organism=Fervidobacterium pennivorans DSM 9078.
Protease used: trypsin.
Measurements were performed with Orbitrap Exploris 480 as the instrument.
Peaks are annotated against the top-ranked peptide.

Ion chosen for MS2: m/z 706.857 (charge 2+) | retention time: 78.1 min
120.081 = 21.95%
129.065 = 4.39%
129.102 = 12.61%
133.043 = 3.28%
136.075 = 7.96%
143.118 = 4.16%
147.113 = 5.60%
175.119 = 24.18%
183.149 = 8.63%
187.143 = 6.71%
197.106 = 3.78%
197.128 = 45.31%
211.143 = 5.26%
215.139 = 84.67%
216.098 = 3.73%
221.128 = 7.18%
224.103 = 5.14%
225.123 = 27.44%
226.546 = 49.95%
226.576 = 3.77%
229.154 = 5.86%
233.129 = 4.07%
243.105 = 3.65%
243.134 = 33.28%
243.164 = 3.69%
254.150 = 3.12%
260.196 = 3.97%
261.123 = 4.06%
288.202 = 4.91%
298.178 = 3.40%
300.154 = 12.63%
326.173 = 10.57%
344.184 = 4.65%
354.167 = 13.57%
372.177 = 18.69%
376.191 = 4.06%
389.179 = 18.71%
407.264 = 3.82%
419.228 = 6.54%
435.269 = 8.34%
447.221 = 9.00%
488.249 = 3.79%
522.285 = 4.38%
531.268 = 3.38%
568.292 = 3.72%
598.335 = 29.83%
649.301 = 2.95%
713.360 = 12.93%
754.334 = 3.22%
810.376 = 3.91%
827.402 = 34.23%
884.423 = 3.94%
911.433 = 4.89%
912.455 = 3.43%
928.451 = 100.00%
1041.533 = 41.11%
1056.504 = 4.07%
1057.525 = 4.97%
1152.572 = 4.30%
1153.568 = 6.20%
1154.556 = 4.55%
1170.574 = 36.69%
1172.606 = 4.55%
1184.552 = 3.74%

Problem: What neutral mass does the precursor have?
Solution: M = (m/z − 1.00728) × 2 = 1411.699 Da.

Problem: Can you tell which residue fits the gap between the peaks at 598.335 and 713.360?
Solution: gap=115.025; residue=aspartate (D); residue mass=115.027

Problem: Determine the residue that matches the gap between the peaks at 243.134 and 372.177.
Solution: The match is glutamate (E): gap 129.043, residue mass 129.043.

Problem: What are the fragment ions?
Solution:
175.119,y1
288.202,y2
435.269,y3
598.335,y4
713.360,y5
827.402,y6
928.451,y7
1041.533,y8
1170.574,y9
243.134,b2
372.177,b3
810.376,y6-NH3
1152.572,y9-H2O
225.123,b2-H2O
354.167,b3-H2O
568.292,b5-H2O
215.139,a2
344.184,a3
216.098,internal-TN
120.081,F immonium
136.075,Y immonium

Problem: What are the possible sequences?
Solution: ELEITNDYFIR (confidence 0.99)

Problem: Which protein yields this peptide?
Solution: Methionine--tRNA ligase (metG, H9UC66), residues 83 to 93.

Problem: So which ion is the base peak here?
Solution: The peak at m/z 928.451 is the ion y7, which here means the last 7 residues (TNDYFIR), charge 1+.